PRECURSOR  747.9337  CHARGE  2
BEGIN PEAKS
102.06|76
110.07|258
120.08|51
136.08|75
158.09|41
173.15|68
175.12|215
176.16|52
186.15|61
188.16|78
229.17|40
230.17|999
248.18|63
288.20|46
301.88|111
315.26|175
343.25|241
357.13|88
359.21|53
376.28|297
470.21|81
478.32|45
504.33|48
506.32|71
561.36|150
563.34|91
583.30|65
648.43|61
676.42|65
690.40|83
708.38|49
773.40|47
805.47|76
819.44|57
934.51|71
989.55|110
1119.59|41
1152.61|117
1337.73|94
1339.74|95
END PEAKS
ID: [+229.1629]-LYGLEEGQK[+229.1629] [99%]
Mods: a TMT 6/10/11-plex tag on the N-terminus and a TMT 6/10/11-plex tag on K9
Matched intensity: 64%
Bond coverage: 8 of 8
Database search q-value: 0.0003
Protein: Coiled-coil domain-containing protein 141 (Ccdc141, E9Q8Q6)
Protein positions: 1080-1088
Protein's organism: Mus musculus
Residues the ladder does not order: none
Peak labels:
BEGIN PEAKS
102.06|76 = immonium E
110.07|258 = ?
120.08|51 = ?
136.08|75 = immonium Y
158.09|41 = ?
173.15|68 = ?
175.12|215 = ?
176.16|52 = ?
186.15|61 = ?
188.16|78 = ?
229.17|40 = ?
230.17|999 = whole tag
248.18|63 = ?
288.20|46 = ?
301.88|111 = ?
315.26|175 = a1
343.25|241 = b1
357.13|88 = ?
359.21|53 = ?
376.28|297 = y1
470.21|81 = ?
478.32|45 = a2
504.33|48 = y2
506.32|71 = b2
561.36|150 = y3
563.34|91 = b3
583.30|65 = ?
648.43|61 = a4
676.42|65 = b4
690.40|83 = y4
708.38|49 = ?
773.40|47 = ?
805.47|76 = b5
819.44|57 = y5
934.51|71 = b6
989.55|110 = y7
1119.59|41 = b8
1152.61|117 = y8
1337.73|94 = ?
1339.74|95 = ?
END PEAKS

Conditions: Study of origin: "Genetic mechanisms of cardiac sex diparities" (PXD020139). The sample analysed here came from Mus musculus. The sample: material: heart; mixed conditions: sexes and strains or genotypes in one TMT set; fraction: 3. Digestion was done with trypsin. For these measurements the instrument was Q Exactive HF and fragmentation was done by HCD.